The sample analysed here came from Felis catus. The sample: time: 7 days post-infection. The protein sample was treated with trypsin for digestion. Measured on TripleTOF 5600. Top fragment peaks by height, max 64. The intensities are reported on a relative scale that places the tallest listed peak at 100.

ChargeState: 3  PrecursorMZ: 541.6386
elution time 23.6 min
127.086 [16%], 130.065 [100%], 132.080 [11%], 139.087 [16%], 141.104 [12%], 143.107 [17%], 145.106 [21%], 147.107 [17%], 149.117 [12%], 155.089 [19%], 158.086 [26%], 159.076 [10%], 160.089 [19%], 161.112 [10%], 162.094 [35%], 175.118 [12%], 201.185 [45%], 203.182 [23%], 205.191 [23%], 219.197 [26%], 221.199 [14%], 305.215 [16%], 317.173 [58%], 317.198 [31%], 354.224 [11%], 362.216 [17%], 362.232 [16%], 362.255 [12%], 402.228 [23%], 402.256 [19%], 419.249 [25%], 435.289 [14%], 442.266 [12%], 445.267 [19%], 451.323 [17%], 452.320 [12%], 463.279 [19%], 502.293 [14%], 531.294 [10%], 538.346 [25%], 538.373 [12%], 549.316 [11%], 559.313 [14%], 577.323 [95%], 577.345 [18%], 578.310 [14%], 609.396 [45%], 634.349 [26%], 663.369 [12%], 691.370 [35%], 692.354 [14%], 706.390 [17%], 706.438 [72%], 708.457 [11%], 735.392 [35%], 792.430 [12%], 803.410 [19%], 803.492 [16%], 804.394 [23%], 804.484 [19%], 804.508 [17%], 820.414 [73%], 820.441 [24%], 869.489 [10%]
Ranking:
1. [+304.2054]-GTNWGPPASK[+304.2054] [secure]
Molecular formula: C59[13C]14H115N19[15N]2O20
Theoretical neutral mass: 1621.9038 Da
Intensity explained: 32%
Backbone bonds with an ion: 8 of 9
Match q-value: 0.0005
Source protein: Tenascin XB (TNXB, A0ABI7YZP1)
Position in protein: 824-833
Taxon: Felis catus
Measured neutral mass: 1621.894 Da
Order not fixed by the main ion series: W4-G5
Fragment annotation: 362.232 b1 | 402.256 y5^2+ | 435.289 a2 | 445.267 b2-H2O | 451.323 y1 | 463.279 b2 | 538.346 y2 | 559.313 b3-H2O | 577.323 b3 | 609.396 y3 | 706.438 y4 | 792.430 a5 | 803.410 b5-NH3 | 803.492 y5 | 820.414 b5